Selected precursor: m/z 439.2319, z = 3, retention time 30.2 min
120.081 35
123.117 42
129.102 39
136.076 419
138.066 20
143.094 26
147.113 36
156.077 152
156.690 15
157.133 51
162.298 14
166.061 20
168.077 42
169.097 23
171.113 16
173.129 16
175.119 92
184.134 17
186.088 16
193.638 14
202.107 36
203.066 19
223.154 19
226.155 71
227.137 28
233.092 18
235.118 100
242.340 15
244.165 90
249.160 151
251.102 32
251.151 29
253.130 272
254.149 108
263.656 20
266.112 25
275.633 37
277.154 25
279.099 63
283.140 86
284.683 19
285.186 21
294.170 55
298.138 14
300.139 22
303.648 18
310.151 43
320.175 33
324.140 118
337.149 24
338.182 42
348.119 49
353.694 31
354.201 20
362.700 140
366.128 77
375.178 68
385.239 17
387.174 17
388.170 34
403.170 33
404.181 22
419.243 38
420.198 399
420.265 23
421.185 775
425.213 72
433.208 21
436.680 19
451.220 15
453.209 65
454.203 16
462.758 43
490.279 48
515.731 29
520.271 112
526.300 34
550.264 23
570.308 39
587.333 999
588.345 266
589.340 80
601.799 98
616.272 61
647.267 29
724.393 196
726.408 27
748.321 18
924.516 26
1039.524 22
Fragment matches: 587.33 (y5) | 136.08 (Y immonium) | 724.39 (y6) | 249.16 (a2) | 362.70 (y6++) | 520.27 (y9++) | 601.80 (y10++) | 175.12 (y1) | 366.13 (int(YDS)) | 453.21 (int(DSLH)) | 294.17 (y5++) | 348.12 (int(YDS-H2O)) | 490.28 (y4) | 462.76 (y8++) | 338.18 (int(SLH)) | 570.31 (y5-NH3) | 419.24 (y3) | 924.52 (y8) | 277.15 (b2) | 300.14 (int(PAM)) | 1039.52 (y9)
Likeliest peptide: IYDSLHPAMLR
ID confidence: 99%
Mods: none; Chemical formula: C59H94N16O16S; Calculated monoisotopic mass: 1314.6754 Da; Backbone bonds with an ion: 8 of 10; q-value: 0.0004; Source protein: Phosphoenolpyruvate-dependent phosphotransferase system (ptsP, P37177); Residues: 639-649; Observed mass: 1314.674 Da; Residues the ladder does not order: S4-L5, M9-L10

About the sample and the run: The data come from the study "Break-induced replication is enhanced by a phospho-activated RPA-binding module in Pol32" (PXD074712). The study covers Escherichia coli and Saccharomyces cerevisiae. Recorded for this sample: material: recombinant Trx-Pol32 RBM (aa 248-264) fusion protein expressed in E. coli; treatment: in vitro kinase reaction with TAP-tagged Rim11. Enzyme: trypsin. Instrument used: Orbitrap Exploris 480. Fragmentation used: HCD.